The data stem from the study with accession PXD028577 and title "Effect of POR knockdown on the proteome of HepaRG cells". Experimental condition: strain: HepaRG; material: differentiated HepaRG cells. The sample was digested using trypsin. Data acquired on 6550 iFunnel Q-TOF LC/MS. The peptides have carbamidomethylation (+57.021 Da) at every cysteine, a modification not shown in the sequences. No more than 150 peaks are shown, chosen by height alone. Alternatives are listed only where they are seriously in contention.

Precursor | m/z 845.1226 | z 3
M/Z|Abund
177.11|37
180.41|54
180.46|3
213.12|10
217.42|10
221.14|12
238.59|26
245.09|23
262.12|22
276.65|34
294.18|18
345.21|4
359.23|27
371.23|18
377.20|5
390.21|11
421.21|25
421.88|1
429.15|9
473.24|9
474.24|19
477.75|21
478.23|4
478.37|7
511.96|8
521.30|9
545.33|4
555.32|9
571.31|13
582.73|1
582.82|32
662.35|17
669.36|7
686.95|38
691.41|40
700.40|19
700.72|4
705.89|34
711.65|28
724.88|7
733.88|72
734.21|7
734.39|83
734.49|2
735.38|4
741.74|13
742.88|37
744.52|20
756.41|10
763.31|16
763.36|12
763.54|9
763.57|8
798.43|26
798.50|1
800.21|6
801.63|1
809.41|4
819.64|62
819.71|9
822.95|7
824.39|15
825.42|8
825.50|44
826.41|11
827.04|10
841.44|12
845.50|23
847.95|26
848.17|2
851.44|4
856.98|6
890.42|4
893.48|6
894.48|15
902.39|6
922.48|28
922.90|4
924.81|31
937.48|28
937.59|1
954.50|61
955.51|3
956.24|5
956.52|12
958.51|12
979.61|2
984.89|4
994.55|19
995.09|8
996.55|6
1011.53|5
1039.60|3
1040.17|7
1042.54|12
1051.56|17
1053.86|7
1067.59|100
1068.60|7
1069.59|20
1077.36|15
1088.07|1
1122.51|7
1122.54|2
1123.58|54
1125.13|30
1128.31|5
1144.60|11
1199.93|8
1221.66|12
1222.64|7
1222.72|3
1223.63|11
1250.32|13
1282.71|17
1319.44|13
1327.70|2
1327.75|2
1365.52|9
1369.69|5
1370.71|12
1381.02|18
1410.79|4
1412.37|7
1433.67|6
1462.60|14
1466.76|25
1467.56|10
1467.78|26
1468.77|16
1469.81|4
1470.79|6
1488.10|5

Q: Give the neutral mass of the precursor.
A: Using (m/z − 1.00728) × 3, the mass is 2532.346 Da.

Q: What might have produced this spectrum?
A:
  KLEQPMNLIPFVETAMGLLNFK, 99%

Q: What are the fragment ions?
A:
mz,ion
294.18,y2
521.30,y4
691.41,y6
893.48,y8
994.55,y9
1123.58,y10
1222.64,y11
1369.69,y12
1466.76,y13
733.88,y13^2
371.23,b3
421.21,b7^2
954.50,b8
477.75,b8^2
1067.59,b9
582.82,b10^2
1410.79,b12
705.89,b12^2
724.88,y13-H2O^2
177.11,b3-H2O^2
824.39,b7-NH3
937.48,b8-NH3
847.95,b15-NH3^2
473.24,internal-PFVE
734.39,y13^2 isotope
1068.60,b9 isotope

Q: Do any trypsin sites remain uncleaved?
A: Yes, 1; the enzyme did not cut after K1.

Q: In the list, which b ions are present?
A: b3, b7, b8, b9, b10 and b12.

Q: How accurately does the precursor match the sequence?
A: A theoretical m/z of 845.1234 puts the error at -1.0 ppm.

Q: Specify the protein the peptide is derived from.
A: Citramalyl-CoA lyase, mitochondrial (CLYBL, Q8N0X4), residues 159 to 180.